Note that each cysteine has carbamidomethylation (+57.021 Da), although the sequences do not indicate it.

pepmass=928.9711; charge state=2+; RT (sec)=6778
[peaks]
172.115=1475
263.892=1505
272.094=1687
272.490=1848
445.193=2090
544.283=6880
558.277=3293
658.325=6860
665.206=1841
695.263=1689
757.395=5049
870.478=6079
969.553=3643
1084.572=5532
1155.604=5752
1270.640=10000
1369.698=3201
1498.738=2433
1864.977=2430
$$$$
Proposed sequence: GSITEVDADVIVNPANSR [confident]
Modifications: none
Calculated mass: 1855.9276 Da
Mass error: +0.0 ppm
Bonds covered: 10 of 17
Protein: Uncharacterized protein aq_987 (aq_987, O67112)
Position in protein: 8-25
Species: Aquifex aeolicus
Assigned peaks: 445.193: internal-TEVD; 544.283: y_5; 658.325: y_6; 757.395: y_7; 870.478: y_8; 969.553: y_9; 1084.572: y_10; 1155.604: y_11; 1270.640: y_12; 1369.698: y_13; 1498.738: y_14

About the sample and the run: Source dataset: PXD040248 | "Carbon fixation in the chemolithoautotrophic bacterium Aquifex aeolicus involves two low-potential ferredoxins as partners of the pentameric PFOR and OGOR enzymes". The sample analysed here came from Aquifex aeolicus. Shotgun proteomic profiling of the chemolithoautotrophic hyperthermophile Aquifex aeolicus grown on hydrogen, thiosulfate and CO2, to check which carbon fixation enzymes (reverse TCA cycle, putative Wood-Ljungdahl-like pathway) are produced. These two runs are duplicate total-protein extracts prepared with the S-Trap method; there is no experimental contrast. Sample details: strain: VF5; material: cells; medium: SME mineral medium with thiosulfate under H2/CO2; time: late exponential phase; extract: total protein extract (5% SDS), S-Trap digestion. The protease used was trypsin. The fragmentation method was HCD, and the measurements were made on Q Exactive.